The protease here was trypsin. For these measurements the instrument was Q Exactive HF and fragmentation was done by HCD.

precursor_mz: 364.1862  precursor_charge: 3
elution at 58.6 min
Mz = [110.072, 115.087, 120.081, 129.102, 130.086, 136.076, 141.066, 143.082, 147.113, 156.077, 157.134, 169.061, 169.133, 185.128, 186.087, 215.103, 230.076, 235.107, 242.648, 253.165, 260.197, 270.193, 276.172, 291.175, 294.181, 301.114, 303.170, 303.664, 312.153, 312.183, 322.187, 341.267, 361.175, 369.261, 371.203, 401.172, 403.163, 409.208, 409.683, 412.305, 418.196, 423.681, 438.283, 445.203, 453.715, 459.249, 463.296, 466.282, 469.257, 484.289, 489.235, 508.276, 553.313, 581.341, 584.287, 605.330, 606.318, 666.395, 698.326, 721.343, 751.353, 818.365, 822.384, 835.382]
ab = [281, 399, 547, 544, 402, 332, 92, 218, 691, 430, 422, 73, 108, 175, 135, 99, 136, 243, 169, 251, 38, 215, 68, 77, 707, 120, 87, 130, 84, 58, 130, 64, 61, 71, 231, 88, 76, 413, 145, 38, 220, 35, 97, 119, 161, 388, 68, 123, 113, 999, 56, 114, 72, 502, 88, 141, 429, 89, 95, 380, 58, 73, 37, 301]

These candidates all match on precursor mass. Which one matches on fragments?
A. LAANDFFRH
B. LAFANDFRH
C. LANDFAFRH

It is A, LAANDFFRH. Count the b and y ions that match: 12 for A, 6 for B and 6 for C.

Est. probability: 99%
Fragment ions:
120.081 immonium F
156.077 y1
606.318 y4
157.134 a2
459.249 y3
721.343 y5
835.382 y6
110.072 immonium H
418.196 y6²⁺
185.128 b2
453.715 y7²⁺
409.683 y6-NH3²⁺
303.664 y4²⁺
301.114 int AND
445.203 y7-NH3²⁺
818.365 y6-NH3
361.175 y5²⁺
312.183 y2
489.235 y8²⁺